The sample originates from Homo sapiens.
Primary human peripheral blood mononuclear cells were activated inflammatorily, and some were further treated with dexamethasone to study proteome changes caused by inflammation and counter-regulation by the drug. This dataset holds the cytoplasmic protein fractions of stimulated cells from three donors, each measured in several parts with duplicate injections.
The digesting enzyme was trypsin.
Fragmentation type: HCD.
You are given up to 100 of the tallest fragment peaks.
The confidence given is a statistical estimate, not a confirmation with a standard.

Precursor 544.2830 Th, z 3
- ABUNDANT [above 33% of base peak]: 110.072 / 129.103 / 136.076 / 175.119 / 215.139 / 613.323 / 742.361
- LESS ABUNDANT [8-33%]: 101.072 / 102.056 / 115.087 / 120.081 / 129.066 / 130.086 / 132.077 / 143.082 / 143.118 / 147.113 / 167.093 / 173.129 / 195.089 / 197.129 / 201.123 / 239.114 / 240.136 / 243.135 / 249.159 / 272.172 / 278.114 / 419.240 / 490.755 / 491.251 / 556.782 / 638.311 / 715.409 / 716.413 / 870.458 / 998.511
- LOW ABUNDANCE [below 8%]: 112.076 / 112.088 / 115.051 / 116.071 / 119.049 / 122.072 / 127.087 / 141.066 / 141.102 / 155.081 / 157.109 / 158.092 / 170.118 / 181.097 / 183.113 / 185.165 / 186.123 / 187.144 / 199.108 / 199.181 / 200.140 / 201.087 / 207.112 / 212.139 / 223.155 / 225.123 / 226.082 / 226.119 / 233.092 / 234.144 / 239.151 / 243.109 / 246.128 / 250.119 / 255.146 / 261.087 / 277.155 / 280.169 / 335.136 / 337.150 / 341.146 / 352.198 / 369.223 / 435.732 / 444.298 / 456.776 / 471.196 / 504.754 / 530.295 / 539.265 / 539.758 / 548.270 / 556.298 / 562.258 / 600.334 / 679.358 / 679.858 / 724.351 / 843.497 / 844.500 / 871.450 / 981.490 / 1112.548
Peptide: ELIYNQKEGHFPR
Conf.: confident
Elemental formula: C74H111N21O21 | Calculated monoisotopic mass: 1629.8263 Da | Precursor mass error: +0.5 ppm | Backbone bonds with an ion: 11 of 12
Fragment annotation: 175.119 is y(1), 272.172 is y(2), 419.240 is y(3), 556.298 is y(4), 613.323 is y(5), 742.361 is y(6), 870.458 is y(7), 435.732 is y(7)++, 998.511 is y(8), 1112.548 is y(9), 556.782 is y(9)++, 638.311 is y(10)++, 243.135 is b(2), 157.109 is y(1)-H2O, 158.092 is y(1)-NH3, 255.146 is y(2)-NH3, 539.265 is y(4)-NH3, 724.351 is y(6)-H2O, 981.490 is y(8)-NH3, 490.755 is y(8)-H2O++, 491.251 is y(8)-NH3++, 548.270 is y(9)-NH3++, 225.123 is b(2)-H2O, 102.056 is a(1), 215.139 is a(2), 167.093 is int. GH-CO, 195.089 is int. GH, 243.109 is int. NQ, 249.159 is int. IY-CO, 250.119 is int. YN-CO, 277.155 is int. IY, 278.114 is int. YN, 471.196 is int. EGHF, 101.072 is imm(Q), 110.072 is imm(H), 112.088 is imm(R-NH3), 120.081 is imm(F), 136.076 is imm(Y)